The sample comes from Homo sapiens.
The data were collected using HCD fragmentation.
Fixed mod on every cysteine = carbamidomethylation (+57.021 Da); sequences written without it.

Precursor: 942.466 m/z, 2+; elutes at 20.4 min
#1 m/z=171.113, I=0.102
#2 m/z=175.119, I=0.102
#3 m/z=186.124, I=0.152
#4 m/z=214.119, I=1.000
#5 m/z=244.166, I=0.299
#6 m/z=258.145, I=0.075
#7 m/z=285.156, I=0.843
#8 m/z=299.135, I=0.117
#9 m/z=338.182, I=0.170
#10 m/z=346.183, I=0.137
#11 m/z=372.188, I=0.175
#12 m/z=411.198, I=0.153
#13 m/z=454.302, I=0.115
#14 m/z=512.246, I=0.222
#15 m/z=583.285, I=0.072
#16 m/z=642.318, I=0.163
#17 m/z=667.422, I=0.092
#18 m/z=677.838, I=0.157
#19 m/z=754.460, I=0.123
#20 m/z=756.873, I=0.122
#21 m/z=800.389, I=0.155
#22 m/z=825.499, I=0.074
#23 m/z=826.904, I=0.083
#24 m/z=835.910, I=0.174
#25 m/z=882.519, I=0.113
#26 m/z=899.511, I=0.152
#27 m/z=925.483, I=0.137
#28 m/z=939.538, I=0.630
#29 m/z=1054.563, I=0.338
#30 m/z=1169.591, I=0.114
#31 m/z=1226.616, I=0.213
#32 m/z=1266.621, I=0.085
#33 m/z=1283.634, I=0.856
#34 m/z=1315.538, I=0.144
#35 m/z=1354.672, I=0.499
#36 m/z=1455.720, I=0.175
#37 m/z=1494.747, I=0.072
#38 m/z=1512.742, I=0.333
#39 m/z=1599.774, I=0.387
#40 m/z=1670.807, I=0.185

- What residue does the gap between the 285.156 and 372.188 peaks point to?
  Gap of 87.032 observed, consistent with residue mass 87.032 for serine (S).

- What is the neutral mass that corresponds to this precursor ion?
  Taking the proton mass 1.00728 off the m/z and then multiplying by 2 gives 1882.917 Da.

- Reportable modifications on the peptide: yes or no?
  Yes. To report: carbamylation on the N-terminus.

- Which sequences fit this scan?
  (carb)-AVASGTAGGDDGGASGRPLPK
Confidence in the match: confident

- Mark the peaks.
  y2 = 244.166, y4 = 454.302, y6 = 667.422, y7 = 754.460, y8 = 825.499, y9 = 882.519, y10 = 939.538, y11 = 1054.563, y12 = 1169.591, y13 = 1226.616, y14 = 1283.634, y14++ = 642.318, y15 = 1354.672, y15++ = 677.838, y16 = 1455.720, y17 = 1512.742, y17++ = 756.873, y18 = 1599.774, y18++ = 800.389, y19 = 1670.807, y19++ = 835.910, b2 = 214.119, b3 = 285.156, b4 = 372.188, y19-H2O++ = 826.904, b5-H2O = 411.198, b6-H2O = 512.246, b7-H2O = 583.285, a2 = 186.124, int VA = 171.113, int VAS = 258.145

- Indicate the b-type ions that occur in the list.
  b2, b3 and b4.

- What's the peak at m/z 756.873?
  The m/z 756.873 peak is y17++, meaning the last 17 residues (GTAGGDDGGASGRPLPK), charge 2+.